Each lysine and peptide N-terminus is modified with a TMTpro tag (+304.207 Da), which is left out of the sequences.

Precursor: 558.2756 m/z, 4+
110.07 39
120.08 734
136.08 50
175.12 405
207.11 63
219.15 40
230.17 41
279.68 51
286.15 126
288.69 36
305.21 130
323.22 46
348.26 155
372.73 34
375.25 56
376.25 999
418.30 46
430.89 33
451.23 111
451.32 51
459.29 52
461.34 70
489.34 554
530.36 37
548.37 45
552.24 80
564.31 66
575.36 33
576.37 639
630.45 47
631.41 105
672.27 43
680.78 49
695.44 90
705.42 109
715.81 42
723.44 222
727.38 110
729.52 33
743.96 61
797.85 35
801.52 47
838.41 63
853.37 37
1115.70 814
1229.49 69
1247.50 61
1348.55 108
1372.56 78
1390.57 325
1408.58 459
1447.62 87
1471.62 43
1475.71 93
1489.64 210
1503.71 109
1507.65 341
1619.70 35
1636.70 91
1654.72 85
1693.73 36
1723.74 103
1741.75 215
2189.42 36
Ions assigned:
m/z 175.12: y1
m/z 451.23: y3
m/z 564.31: y4
m/z 727.38: y5
m/z 1408.58: y12
m/z 1507.65: y13
m/z 1654.72: y14
m/z 1741.75: y15
m/z 376.25: b1
m/z 489.34: b2
m/z 576.37: b3
m/z 723.44: b4
m/z 1503.71: b12
m/z 286.15: y2-H2O
m/z 1247.50: y10-NH3
m/z 1390.57: y12-H2O
m/z 1489.64: y13-H2O
m/z 1636.70: y14-H2O
m/z 1723.74: y15-H2O
m/z 705.42: b4-H2O
m/z 348.26: a1
m/z 461.34: a2
m/z 548.37: a3
m/z 695.44: a4
m/z 1475.71: a12
m/z 120.08: imm(F)
m/z 136.08: imm(Y)
m/z 305.21: whole tag
Best hit: AISFVGSNQAGEYIFER + a calcium ion in place of two protons (+37.947 Da) (site open) 90%
Taxon: Mus musculus

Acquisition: Species of origin: Mus musculus. The sample: strain: C57BL/6J; genotype: wild type; mixed in run: ages 6, 15, 24 and 30 months. Proteolysis was carried out with trypsin. Acquisition was done on Orbitrap Fusion Lumos.